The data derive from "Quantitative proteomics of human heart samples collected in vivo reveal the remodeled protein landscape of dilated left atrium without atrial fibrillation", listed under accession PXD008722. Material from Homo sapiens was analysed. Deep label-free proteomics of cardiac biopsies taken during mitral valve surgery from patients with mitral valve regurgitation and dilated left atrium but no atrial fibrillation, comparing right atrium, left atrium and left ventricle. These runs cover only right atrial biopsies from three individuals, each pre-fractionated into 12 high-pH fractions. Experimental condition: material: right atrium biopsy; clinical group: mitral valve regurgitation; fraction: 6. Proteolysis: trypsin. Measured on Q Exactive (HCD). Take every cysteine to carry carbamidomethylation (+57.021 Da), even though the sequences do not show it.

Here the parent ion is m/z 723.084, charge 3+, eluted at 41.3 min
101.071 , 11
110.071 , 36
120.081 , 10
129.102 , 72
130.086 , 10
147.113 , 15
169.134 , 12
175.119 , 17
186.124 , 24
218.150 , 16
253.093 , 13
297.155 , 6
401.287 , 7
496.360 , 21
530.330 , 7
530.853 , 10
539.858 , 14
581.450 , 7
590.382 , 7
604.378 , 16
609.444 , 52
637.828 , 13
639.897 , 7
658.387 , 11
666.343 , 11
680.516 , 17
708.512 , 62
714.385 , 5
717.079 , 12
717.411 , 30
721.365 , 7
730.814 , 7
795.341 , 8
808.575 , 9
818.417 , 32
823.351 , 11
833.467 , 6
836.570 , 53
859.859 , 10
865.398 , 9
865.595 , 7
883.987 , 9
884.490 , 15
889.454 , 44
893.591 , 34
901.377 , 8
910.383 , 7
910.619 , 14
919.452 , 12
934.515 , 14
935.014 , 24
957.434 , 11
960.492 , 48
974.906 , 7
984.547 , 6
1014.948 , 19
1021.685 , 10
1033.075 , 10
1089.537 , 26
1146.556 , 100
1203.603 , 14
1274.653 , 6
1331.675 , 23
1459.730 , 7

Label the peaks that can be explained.
175.119 y1+
401.287 y3+
530.330 y4+
658.387 y5+
818.417 y6+
889.454 y7+
960.492 y8+
1089.537 y9+
1146.556 y10+
1274.653 y11+
637.828 y11++
1331.675 y12+
666.343 y12++
1459.730 y13+
496.360 b4+
609.444 b5+
708.512 b6+
836.570 b7+
893.591 b8+
1021.685 b9+
539.858 b10++
604.378 b11++
639.897 b12++
883.987 b16++
721.365 y13-H2O++
530.853 b10-H2O++
581.450 a5+
680.516 a6+
808.575 a7+
865.595 a8+
717.079 p-H2O+++
717.411 p-NH3+++
186.124 internal GK
101.071 imm. Q
884.490 b16++ isotope

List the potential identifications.
RLLLLVQGKGEAACQELLR
Match confidence: 99%

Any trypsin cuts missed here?
No cut occurred after R1 and K9, so the count is 2.

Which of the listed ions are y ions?
y1, y3, y4, y5, y6, y7, y8, y9, y10, y11, y12 and y13.

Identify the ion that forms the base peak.
You are looking at y10+ at m/z 1146.556, which corresponds to the last 10 residues (GEAACQELLR), charge 1+.